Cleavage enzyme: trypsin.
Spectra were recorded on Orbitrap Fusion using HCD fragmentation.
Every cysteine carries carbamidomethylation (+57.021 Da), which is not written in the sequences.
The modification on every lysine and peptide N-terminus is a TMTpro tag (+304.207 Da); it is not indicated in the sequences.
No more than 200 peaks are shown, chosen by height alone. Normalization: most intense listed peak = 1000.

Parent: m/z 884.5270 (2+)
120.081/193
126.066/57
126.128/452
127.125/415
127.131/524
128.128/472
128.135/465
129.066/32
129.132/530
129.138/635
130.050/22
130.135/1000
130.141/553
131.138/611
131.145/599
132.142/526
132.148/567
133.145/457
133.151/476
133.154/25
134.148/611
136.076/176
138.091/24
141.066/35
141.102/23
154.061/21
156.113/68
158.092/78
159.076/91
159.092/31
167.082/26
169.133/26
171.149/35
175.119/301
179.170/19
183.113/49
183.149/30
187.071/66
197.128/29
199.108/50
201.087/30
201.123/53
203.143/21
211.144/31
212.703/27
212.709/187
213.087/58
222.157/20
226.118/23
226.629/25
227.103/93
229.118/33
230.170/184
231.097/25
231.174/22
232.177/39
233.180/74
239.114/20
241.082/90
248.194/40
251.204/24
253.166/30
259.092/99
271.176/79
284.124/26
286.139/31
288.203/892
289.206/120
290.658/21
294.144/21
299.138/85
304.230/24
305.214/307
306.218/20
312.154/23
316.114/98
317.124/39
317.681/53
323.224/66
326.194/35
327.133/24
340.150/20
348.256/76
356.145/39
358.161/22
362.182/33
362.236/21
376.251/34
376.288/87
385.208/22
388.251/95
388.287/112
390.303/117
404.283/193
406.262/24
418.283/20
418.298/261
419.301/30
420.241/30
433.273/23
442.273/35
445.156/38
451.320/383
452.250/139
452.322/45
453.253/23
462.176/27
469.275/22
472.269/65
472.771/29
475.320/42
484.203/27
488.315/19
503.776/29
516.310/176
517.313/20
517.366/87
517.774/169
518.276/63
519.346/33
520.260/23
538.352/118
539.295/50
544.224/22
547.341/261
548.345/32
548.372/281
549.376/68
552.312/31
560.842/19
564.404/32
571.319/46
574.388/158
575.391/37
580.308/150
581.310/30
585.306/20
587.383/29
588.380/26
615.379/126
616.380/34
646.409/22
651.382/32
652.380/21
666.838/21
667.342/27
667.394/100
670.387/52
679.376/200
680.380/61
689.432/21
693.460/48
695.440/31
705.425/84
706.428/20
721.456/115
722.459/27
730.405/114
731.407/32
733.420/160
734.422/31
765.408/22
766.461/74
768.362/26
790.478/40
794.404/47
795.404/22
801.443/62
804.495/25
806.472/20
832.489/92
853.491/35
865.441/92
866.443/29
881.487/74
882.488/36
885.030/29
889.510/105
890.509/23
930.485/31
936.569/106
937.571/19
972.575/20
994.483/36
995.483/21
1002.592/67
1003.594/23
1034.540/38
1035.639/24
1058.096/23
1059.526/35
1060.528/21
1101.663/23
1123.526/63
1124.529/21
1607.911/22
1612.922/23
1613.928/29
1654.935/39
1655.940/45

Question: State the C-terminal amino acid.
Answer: Lysine, written K.

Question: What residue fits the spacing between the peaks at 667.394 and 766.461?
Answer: The step is 99.067; valine (V) has residue mass 99.068 and matches it.

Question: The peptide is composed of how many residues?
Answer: Its length is 10 residues.

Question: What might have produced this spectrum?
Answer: {"LEWVGLVESK": "99%"}

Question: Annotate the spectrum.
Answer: 126.128 [tag reporter], 127.125 [tag reporter], 127.131 [tag reporter], 128.128 [tag reporter], 128.135 [tag reporter], 129.132 [tag reporter], 129.138 [tag reporter], 130.135 [tag reporter], 130.141 [tag reporter], 131.138 [tag reporter], 131.145 [tag reporter], 132.142 [tag reporter], 132.148 [tag reporter], 133.145 [tag reporter], 133.151 [tag reporter], 133.154 [tag reporter], 134.148 [tag reporter], 159.092 [immonium W], 305.214 [whole tag], 306.218 [whole tag isotope], 390.303 [a1+], 418.298 [b1+], 419.301 [b1+ isotope], 451.320 [y1+], 452.322 [y1+ isotope], 519.346 [a2+], 538.352 [y2+], 547.341 [b2+], 548.345 [b2+ isotope], 667.394 [y3+], 705.425 [a3+], 706.428 [a3+ isotope], 733.420 [b3+], 734.422 [b3+ isotope], 766.461 [y4+], 804.495 [a4+], 832.489 [b4+], 889.510 [b5+], 890.509 [b5+ isotope], 936.569 [y6+], 937.571 [y6+ isotope], 1002.592 [b6+], 1003.594 [b6+ isotope], 1035.639 [y7+], 1101.663 [b7+]